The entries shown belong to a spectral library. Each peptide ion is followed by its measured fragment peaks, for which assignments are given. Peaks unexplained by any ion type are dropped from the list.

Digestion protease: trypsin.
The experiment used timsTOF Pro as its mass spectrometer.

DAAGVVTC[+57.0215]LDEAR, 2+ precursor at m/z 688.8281
- (315.128,175) (b4)
- (357.209,30) (int GVVT)
- (382.171,31) (y6^2)
- (414.196,46) (b5)
- (474.239,28) (int VTC[+57.0215]L)
- (490.227,52) (y4)
- (495.256,34) (b6-18)
- (523.257,44) (y9-17^2)
- (586.282,32) (y5-17)
- (603.307,99) (y5)
- (746.311,29) (y6-17)
- (763.338,440) (y6)
- (864.386,869) (y7)
- (945.433,74) (y8-18)
- (963.456,1000) (y8)
- (1062.525,51) (y9)
- (1119.551,223) (y10)
Certainty: secure